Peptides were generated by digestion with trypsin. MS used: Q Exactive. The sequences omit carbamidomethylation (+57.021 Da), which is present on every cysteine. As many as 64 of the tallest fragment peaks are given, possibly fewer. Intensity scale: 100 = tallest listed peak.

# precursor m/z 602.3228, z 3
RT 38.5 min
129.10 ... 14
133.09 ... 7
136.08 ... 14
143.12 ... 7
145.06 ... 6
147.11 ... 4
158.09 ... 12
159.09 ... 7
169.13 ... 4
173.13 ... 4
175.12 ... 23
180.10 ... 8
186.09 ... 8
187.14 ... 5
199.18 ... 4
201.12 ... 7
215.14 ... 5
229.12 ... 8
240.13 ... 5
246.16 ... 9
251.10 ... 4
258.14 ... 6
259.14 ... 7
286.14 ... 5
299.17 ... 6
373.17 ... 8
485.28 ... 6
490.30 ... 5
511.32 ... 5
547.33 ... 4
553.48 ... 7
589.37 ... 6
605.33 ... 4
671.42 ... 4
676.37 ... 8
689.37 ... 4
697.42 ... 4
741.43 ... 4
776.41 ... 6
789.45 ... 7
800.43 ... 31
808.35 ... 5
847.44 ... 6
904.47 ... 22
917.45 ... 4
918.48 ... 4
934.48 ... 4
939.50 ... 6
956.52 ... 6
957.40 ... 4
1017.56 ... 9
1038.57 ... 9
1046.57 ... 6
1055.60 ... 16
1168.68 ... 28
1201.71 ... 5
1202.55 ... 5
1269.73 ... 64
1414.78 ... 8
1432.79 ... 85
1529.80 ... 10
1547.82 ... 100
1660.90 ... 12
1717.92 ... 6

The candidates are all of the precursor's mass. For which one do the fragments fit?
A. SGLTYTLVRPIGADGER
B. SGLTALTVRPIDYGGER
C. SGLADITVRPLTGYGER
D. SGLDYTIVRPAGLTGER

D, which is SGLDYTIVRPAGLTGER. The b and y ions that match come to 7 for A, 6 for B, 6 for C and 13 for D.

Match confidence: 0.99
What each peak is:
immonium Y: 136.08
b2: 145.06
y1-NH3: 158.09
y1: 175.12
internal TI-CO: 187.14
internal LD-CO: 201.12
internal TI: 215.14
internal LD: 229.12
b3-H2O: 240.13
b3: 258.14
internal GLD: 286.14
b4: 373.17
y8: 800.43
y9-NH3: 939.50
y9: 956.52
y10-NH3: 1038.57
y10: 1055.60
y11: 1168.68
y12: 1269.73
y13-H2O: 1414.78
y13: 1432.79
y14-H2O: 1529.80
y14: 1547.82
y15: 1660.90
y16: 1717.92